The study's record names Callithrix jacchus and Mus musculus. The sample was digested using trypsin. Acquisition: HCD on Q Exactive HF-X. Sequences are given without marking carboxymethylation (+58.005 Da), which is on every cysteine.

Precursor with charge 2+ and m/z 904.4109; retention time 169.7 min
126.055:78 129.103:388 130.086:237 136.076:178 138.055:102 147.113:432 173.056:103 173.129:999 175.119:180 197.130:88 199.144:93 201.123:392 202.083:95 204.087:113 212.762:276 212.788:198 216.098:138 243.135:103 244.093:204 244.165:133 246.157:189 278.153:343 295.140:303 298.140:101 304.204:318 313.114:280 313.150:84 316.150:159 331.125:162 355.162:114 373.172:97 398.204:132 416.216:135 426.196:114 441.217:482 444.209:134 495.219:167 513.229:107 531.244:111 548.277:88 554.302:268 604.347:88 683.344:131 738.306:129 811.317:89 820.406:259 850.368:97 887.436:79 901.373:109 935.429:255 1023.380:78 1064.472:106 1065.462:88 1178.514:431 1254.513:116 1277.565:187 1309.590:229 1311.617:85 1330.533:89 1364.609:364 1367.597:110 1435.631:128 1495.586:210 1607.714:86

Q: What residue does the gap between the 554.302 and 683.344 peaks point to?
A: Gap of 129.042 observed, consistent with residue mass 129.043 for glutamate (E).

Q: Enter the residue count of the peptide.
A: Length: 16 residues.

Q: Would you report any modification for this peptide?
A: No.

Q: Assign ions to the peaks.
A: y1 = 147.11, y2 = 278.15, y3 = 441.22, y4 = 554.30, y5 = 683.34, y6 = 820.41, y9 = 1178.51, y10 = 1277.57, y11 = 1364.61, y12 = 1435.63, y14 = 1607.71, b2 = 201.12, b3 = 316.15, b4 = 373.17, b5 = 444.21, b6 = 531.24, b12 = 1254.51, b13 = 1367.60, y1-H2O = 129.10, y1-NH3 = 130.09, b3-H2O = 298.14, b4-H2O = 355.16, b5-H2O = 426.20, b6-H2O = 513.23, a2 = 173.13, a5 = 416.22, internal DG = 173.06, internal GAS = 216.10, internal EI = 243.14, internal EN = 244.09, internal DGAS = 331.13, immonium Y = 136.08

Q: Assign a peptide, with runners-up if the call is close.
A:
1. SLDGASVDENHEIYMK 99%